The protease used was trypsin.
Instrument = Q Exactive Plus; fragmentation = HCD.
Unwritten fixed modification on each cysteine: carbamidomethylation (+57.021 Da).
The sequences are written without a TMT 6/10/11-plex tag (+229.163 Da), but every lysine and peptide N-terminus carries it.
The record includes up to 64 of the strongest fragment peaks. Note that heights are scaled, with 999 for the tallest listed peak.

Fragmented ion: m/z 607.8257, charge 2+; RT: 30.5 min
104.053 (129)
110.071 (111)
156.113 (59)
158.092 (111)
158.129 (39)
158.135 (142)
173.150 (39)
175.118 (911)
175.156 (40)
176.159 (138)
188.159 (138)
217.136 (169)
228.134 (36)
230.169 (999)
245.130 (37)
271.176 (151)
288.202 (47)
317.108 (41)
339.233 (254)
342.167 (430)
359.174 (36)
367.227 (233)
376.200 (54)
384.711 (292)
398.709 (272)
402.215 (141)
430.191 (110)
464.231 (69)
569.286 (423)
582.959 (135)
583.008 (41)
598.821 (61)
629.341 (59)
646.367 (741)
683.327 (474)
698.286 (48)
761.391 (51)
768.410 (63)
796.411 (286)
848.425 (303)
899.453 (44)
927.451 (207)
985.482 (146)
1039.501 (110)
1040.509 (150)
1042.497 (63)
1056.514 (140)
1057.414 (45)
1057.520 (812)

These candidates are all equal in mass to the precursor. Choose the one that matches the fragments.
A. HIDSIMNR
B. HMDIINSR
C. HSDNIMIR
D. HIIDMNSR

C.

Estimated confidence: 99%
Assignments:
M immonium: 104.05
H immonium: 110.07
y1-NH3: 158.09
y1: 175.12
int IM-CO: 217.14
int NI: 228.13
cleaved tag: 230.17
int IM: 245.13
y2-NH3: 271.18
y2: 288.20
int SDN: 317.11
a1: 339.23
b4²⁺: 342.17
int NIM: 359.17
b1: 367.23
b5²⁺: 398.71
y3-NH3: 402.22
int SDNI: 430.19
b6²⁺: 464.23
b3: 569.29
parent-H2O²⁺: 598.82
y5-NH3: 629.34
y5: 646.37
b4: 683.33
y6: 761.39
b5: 796.41
y7: 848.43
a6: 899.45
b6: 927.45